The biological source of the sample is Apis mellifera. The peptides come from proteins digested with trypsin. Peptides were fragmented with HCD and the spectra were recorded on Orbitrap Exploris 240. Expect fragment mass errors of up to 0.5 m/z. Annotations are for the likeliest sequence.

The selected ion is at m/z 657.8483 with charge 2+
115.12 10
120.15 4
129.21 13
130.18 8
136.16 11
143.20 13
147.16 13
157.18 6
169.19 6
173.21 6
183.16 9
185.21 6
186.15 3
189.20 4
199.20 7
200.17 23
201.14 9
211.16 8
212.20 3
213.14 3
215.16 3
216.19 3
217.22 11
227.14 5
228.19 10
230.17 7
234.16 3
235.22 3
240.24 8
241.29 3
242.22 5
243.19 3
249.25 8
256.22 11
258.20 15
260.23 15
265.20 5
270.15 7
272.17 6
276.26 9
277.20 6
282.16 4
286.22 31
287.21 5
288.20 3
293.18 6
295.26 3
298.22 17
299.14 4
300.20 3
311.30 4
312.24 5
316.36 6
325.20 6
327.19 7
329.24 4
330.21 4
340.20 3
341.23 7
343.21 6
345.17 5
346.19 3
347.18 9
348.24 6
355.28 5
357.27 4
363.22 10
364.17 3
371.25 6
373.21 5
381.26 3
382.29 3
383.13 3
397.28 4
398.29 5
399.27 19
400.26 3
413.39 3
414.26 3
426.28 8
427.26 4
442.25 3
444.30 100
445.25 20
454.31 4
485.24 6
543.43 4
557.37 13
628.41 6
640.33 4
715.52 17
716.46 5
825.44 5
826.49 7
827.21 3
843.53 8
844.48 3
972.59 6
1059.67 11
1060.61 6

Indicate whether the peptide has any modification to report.
None to report.

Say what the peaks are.
y1 +K 147.16, y2 +E 276.26, y3 +A 347.18, y4 +P 444.30, y5 +L 557.37, y6 +A 628.41, y7 +S 715.52, y8 +Q 843.53, y9 +E 972.59, y10 +S 1059.67, b2 +AA 143.20, b3 +L 256.22, b4 +S 343.21, y1-H2O 129.21, y2-H2O 258.20, y3-H2O 329.24, y4-H2O 426.28, y8-NH3 826.49, b4-H2O 325.20, b5-H2O 454.31, a2 115.12, a3 228.19, y4+i 445.25, y7+i 716.46, y8+i 844.48, y10+i 1060.61

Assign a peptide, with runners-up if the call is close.
1) AALSEQSALPAEK: near certain, 99%

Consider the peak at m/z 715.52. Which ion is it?
The signal at m/z 715.52 corresponds to y7, namely the last 7 residues (SALPAEK), charge 1+.

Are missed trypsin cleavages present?
Missed sites: 0.

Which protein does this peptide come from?
Stress response protein NST1 isoform X1 (552651, A0A7M7GYZ8), residues 331 to 343; the same sequence is also encoded elsewhere (other genes: 1).

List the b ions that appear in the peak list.
b2, b3 and b4.